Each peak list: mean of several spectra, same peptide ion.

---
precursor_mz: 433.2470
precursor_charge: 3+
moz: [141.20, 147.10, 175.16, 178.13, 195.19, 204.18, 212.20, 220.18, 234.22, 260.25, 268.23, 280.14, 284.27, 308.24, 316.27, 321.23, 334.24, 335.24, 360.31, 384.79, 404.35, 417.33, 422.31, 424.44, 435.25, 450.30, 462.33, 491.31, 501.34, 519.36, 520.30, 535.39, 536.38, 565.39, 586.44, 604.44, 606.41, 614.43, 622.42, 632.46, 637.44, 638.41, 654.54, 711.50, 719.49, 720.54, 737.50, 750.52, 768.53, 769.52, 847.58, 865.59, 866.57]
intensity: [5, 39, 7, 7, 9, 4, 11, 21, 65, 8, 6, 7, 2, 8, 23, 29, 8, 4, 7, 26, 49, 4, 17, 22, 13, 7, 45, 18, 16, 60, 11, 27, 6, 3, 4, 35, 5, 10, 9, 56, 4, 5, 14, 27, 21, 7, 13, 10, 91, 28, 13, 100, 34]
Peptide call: FVSVPGGHLGISK
Conf.: very strong, 99%
Bonds covered: 8 of 12
Order not fixed by the main ion series: F1-S3, H8-L9, G10-I11
Marked peaks: y9 at 865.59; y8 at 768.53; y2 at 234.22; y4 at 404.35; y1 at 147.10; y9 iso1 at 866.57; y8 iso1 at 769.52; y7 at 711.50; y8++ at 384.79; b3-H2O at 316.27; y9-H2O++ at 424.44; y6 at 654.54; y9-H2O at 847.58; y8-H2O at 750.52; b3 at 334.24; y6-NH3 at 637.44

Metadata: organism=Zea mays. Method used for fragmentation: HCD. The fragment scans are low resolution (about ±0.5 m/z).